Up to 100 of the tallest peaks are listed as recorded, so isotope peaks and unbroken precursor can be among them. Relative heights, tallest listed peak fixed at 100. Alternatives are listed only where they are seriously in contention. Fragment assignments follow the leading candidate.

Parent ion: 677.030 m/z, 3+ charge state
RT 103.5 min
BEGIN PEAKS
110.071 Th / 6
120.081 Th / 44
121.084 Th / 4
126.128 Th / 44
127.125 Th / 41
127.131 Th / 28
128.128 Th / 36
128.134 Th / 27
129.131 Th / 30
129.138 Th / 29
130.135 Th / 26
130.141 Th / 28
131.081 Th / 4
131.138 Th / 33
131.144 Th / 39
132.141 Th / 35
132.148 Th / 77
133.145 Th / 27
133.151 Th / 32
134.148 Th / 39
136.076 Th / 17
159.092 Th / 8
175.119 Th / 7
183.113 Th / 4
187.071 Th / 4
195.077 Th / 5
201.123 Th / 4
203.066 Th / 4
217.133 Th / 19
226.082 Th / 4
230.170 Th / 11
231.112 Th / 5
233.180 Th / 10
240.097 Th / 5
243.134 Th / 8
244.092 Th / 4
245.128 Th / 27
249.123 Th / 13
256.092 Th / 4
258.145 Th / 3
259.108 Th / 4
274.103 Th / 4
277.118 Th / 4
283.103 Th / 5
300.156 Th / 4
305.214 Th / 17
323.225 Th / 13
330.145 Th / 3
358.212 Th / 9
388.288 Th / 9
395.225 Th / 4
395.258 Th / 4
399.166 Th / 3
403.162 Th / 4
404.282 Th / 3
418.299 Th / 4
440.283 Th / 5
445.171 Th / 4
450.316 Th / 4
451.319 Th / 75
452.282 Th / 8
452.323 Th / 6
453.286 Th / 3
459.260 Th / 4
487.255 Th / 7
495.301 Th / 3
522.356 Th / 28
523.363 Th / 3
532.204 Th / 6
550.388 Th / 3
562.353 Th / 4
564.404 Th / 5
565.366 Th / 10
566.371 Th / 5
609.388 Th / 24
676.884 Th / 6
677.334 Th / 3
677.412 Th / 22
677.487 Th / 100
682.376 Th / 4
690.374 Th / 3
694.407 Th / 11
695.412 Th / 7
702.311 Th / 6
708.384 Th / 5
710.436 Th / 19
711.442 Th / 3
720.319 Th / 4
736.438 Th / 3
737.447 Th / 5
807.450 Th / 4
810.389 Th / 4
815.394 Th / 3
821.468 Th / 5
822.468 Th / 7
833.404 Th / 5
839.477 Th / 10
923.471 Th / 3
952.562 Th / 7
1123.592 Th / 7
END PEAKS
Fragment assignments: immonium F = 120.081, immonium F iso1 = 121.084, reporter ion = 126.128, reporter ion = 127.125, reporter ion = 127.131, reporter ion = 128.128, reporter ion = 128.134, reporter ion = 129.131, reporter ion = 129.138, reporter ion = 130.135, reporter ion = 130.141, reporter ion = 131.138, reporter ion = 131.144, reporter ion = 132.141, reporter ion = 132.148, reporter ion = 133.145, reporter ion = 133.151, reporter ion = 134.148, internal SL-18 = 183.113, internal AD = 187.071, internal SL = 201.123, internal DS = 203.066, internal PF-28 = 217.133, internal LE = 243.134, internal PF = 245.128, a2 = 249.123, internal ADS-18 = 256.092, internal SLG = 258.145, b2-18 = 259.108, internal ADS = 274.103, b2 = 277.118, tag ion = 305.214, b3-18 = 330.145, internal IPF = 358.212, b4-18 = 445.171, y1 = 451.319, y1 iso1 = 452.323, internal PFLE = 487.255, y2 = 522.356, y2 iso1 = 523.363, b5-18 = 532.204, y3 = 609.388, b7-18 = 702.311, y4 = 710.436, y4 iso1 = 711.442, b7 = 720.319, b8-18 = 815.394, y5-18 = 821.468, b8 = 833.404, y5 = 839.477, y6 = 952.562
Proposed peptide: EFADSLGIPFLETSAK[TMTpro] - high
Formula: C87[13C]7H146N18[15N]2O29; Calculated mass: 2028.0740 Da; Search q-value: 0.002

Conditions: Origin (species): Homo sapiens. Protease used: trypsin. How were the spectra acquired? On Orbitrap Exploris 480, using HCD.